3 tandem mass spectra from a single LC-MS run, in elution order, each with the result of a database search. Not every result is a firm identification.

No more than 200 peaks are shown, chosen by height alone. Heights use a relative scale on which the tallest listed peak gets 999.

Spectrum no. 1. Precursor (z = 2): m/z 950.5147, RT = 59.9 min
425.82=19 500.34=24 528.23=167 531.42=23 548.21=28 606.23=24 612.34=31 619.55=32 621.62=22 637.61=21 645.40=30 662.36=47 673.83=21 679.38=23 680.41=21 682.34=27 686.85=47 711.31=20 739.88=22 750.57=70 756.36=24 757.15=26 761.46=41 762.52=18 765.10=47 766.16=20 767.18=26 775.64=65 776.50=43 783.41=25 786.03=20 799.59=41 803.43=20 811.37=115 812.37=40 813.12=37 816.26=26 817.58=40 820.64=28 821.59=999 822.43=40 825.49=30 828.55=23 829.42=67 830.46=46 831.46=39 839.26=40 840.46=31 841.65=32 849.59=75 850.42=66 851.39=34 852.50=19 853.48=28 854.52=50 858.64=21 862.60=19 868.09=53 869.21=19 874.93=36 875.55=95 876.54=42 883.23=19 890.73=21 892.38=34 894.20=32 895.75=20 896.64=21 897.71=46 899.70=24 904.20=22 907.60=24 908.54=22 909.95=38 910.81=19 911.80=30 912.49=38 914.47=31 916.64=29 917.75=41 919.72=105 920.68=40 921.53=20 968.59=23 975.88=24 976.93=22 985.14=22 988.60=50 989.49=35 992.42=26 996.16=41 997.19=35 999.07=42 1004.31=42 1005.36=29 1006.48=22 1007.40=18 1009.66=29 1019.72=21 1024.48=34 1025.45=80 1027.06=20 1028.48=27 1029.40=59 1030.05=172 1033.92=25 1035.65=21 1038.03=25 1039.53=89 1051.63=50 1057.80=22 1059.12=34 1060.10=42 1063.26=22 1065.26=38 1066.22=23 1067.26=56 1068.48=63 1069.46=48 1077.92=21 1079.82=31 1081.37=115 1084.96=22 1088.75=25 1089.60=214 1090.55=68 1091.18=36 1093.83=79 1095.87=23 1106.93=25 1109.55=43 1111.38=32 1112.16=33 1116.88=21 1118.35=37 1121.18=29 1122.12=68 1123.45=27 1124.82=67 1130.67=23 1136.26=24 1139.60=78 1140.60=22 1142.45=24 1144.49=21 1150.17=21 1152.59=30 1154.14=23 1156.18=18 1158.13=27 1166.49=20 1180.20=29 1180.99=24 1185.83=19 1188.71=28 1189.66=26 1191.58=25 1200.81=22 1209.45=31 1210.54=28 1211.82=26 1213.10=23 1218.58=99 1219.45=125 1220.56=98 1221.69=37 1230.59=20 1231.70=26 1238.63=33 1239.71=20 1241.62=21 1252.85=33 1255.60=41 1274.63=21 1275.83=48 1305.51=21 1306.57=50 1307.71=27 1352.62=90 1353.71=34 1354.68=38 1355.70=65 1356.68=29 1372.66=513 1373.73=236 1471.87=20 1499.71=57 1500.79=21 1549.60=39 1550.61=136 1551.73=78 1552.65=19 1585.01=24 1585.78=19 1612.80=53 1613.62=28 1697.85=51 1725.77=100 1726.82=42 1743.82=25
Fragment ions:
548.21 → y4
662.36 → y5
761.46 → y6
875.55 → y7
988.60 → y8
1089.60 → y9
1218.58 → y10
1372.66 → y12
821.59 → y14++
528.23 → b4
682.34 → b6
811.37 → b7
912.49 → b8
1025.45 → b9
1139.60 → b10
1238.63 → b11
1352.62 → b12
1499.71 → b13
1612.80 → b14
1725.77 → b15
1354.68 → y12-H2O
1355.70 → y12-NH3
762.52 → y6 iso1
812.37 → b7 iso1
876.54 → y7 iso1
989.49 → y8 iso1
1090.55 → y9 iso1
1140.60 → b10 iso1
1239.71 → b11 iso1
1353.71 → b12 iso1
1356.68 → y12-NH3 iso1
1373.73 → y12 iso1
1500.79 → b13 iso1
1613.62 → b14 iso1
1726.82 → b15 iso1
Top hit: T(+27.99)ELRPGETLNVNFLLR (confidence 0.60); else (+27.99)-TELRPGETLNVNFLLR (confidence 0.30); else anything else (confidence 0.10)
These differ only in where the modification sits.
Protein's organism: Homo sapiens
Measured neutral mass: 1899.015 Da

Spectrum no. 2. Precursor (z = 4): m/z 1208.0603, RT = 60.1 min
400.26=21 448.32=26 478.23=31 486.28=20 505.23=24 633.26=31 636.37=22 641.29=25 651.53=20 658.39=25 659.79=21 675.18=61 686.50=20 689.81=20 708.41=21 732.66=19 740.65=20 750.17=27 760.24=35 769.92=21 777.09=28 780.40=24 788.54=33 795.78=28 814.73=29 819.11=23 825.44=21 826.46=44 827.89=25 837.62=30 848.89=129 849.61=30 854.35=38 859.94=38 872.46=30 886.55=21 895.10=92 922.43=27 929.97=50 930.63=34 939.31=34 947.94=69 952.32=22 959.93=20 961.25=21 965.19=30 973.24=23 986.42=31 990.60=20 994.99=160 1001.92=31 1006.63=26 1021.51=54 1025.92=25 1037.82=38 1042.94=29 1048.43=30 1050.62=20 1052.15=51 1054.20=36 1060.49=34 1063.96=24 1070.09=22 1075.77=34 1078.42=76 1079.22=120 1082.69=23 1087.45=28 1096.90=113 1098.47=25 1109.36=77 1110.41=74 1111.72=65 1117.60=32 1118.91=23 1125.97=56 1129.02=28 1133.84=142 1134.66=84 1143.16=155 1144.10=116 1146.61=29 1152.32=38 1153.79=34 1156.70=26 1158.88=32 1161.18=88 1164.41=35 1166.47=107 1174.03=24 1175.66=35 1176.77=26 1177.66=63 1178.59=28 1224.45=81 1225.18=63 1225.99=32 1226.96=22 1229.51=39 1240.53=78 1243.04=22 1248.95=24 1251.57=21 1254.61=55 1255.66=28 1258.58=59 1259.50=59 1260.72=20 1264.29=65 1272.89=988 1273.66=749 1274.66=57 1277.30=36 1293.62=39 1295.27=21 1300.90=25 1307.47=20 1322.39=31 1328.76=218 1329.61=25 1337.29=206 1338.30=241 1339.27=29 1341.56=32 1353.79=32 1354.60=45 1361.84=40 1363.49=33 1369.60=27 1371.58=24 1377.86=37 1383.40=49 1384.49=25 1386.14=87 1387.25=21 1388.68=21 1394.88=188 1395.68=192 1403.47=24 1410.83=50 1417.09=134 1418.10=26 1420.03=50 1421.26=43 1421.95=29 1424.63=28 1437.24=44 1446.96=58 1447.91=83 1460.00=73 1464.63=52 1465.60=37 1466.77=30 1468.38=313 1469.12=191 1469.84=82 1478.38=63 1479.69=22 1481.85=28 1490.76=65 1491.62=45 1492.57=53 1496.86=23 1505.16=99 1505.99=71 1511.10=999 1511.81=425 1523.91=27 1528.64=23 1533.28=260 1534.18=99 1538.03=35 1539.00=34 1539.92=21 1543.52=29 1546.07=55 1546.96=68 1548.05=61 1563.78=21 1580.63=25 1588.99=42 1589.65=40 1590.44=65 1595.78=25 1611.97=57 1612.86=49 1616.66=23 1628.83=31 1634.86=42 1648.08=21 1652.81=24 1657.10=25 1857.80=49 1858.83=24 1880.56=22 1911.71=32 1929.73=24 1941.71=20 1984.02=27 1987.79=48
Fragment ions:
633.26 → y5
1258.58 → y10
1628.83 → y13
895.10 → y14++
994.99 → y16++
1224.45 → y20++
1272.89 → y21++
1394.88 → y23++
1468.38 → y24++
1533.28 → y25++
1417.09 → y34+++
1511.10 → y37+++
1424.63 → b12
1143.16 → b19++
1386.14 → y23-H2O++
1505.16 → y37-H2O+++
1447.91 → b25-H2O++
1328.76 → y22-H2O++ or y32+++
Top hit: AVQPGETYTYKWNILEFDEPTENDAQ(+0.98)C(+57.02)LTRPYYSDVDIMR (confidence 0.70); else AVQPGETYTYKWNILEFDEPTEN(+0.98)DAQC(+57.02)LTRPYYSDVDIMR (confidence 0.15); else anything else (confidence 0.15)
Protein's organism: Homo sapiens
Measured neutral mass: 4828.212 Da

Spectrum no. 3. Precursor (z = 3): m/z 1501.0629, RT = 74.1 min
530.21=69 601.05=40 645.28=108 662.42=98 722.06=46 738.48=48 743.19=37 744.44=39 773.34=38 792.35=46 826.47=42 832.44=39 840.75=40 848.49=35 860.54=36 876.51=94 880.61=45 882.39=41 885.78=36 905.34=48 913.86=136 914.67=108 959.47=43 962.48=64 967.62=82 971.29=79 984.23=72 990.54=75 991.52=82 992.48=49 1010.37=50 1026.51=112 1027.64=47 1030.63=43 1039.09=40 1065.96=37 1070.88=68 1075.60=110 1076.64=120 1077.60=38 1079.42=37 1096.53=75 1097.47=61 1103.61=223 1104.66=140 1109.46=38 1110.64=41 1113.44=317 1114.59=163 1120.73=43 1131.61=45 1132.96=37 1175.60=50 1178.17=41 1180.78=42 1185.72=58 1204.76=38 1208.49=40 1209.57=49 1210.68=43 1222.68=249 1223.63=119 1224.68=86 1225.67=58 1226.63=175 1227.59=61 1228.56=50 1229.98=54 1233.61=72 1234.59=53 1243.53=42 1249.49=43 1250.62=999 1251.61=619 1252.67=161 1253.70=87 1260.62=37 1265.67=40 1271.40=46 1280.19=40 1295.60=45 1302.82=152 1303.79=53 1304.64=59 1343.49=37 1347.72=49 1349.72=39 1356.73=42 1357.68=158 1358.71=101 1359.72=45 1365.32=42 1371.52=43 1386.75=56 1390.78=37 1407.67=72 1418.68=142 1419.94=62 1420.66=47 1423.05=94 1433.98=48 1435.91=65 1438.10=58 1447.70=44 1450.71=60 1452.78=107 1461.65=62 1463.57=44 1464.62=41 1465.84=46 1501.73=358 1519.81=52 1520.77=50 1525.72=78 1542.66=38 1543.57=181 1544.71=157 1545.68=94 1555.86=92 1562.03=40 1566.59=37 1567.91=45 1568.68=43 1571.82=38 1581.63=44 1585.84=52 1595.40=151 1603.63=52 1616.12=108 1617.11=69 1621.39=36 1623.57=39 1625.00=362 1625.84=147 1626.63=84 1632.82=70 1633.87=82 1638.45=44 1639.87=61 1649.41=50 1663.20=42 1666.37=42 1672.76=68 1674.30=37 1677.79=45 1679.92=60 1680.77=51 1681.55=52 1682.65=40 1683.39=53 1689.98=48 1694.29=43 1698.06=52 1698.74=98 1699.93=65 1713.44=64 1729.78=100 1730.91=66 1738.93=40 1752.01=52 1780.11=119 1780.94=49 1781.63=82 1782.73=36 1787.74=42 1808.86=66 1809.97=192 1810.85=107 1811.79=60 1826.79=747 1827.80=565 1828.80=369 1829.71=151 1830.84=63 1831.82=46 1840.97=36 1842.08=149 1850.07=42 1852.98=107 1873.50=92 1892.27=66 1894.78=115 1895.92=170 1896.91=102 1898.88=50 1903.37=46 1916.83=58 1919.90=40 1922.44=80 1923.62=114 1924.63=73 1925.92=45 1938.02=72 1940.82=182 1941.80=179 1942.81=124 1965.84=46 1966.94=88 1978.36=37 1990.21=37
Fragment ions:
738.48 → y6
1026.51 → y8
1113.44 → y9
1226.63 → y10
1357.68 → y11
1543.57 → y12
1672.76 → y13
1729.78 → y14
1826.79 → y15
913.86 → y15++
1625.00 → y28++
1698.74 → y29++
662.42 → b5
876.51 → b7
990.54 → b8
1103.61 → b9
1250.62 → b10
1347.72 → b11
1418.68 → b12
1519.81 → b13
1632.82 → b14
1894.78 → b16
645.28 → b5-NH3
1075.60 → a9
1222.68 → a10
1027.64 → y8 iso1
1104.66 → b9 iso1
1114.59 → y9 iso1
1227.59 → y10 iso1
1251.61 → b10 iso1
1358.71 → y11 iso1
1520.77 → b13 iso1
1544.71 → y12 iso1
1633.87 → b14 iso1
1730.91 → y14 iso1
1827.80 → y15 iso1
Top hit: NYRIDTINLFPATLFDAYMVAQN(+0.98)PGEWMLSC(+57.02)QNLNHLK via the M+2 peak (confidence 0.40); else NYRIDTIN(+0.98)LFPATLFDAYMVAQNPGEWMLSC(+57.02)QNLNHLK via the M+2 peak (confidence 0.20); else NYRIDTINLFPATLFDAYMVAQNPGEWMLSC(+57.02)QNLNHLK via the M+3 peak (confidence 0.20); else anything else (confidence 0.20)
Deamidation and a 13C precursor both add about 1 Da.
Measured neutral mass: 4500.167 Da (M+2 peak)

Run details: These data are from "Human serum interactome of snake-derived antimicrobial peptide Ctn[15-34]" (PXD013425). Taxonomy: Homo sapiens. Proteolysis: trypsin. Data were collected with CID fragmentation on LTQ Orbitrap Velos. Expect fragment mass errors of up to 0.5 m/z.